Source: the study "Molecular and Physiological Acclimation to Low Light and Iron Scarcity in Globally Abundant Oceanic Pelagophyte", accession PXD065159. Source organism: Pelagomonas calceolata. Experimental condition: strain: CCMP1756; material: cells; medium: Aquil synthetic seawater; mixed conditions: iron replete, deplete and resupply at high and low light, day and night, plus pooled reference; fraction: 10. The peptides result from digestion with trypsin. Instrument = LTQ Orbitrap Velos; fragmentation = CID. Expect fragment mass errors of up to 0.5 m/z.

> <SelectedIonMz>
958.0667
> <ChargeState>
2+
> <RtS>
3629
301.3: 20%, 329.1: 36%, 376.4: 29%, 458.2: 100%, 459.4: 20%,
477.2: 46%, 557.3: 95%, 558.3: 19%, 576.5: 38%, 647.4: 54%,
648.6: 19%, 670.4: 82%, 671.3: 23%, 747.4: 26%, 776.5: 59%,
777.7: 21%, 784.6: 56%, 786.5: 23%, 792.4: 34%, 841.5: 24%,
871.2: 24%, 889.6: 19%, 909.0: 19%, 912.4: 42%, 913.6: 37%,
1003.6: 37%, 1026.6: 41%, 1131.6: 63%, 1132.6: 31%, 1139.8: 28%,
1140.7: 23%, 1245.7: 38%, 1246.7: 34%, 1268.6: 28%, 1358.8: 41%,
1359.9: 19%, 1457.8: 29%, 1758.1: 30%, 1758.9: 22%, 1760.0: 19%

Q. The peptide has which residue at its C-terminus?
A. Lysine, i.e. K.

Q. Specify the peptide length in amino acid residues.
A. 14 amino acid residues.

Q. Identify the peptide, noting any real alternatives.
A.
#1 (tmt)-VEVINGANIEAVTK(tmt) (99%)

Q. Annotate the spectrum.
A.
458.2 b2
557.3 b3
670.4 b4
1131.6 y9
776.5 y5
784.6 b5
647.4 y4
477.2 y2
912.4 b7
1358.8 y11
1026.6 b8
1245.7 y10
576.5 y3
1003.6 y7
329.1 b1
1246.7 y10 isotope
1132.6 y9 isotope
1457.8 y12
376.4 y1
1268.6 b10
841.5 b6
671.3 b4 isotope
777.7 y5 isotope
459.4 b2 isotope
301.3 a1
558.3 b3 isotope
1359.9 y11 isotope
889.6 y6
648.6 y4 isotope

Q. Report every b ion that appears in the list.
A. b1, b2, b3, b4, b5, b6, b7, b8 and b10.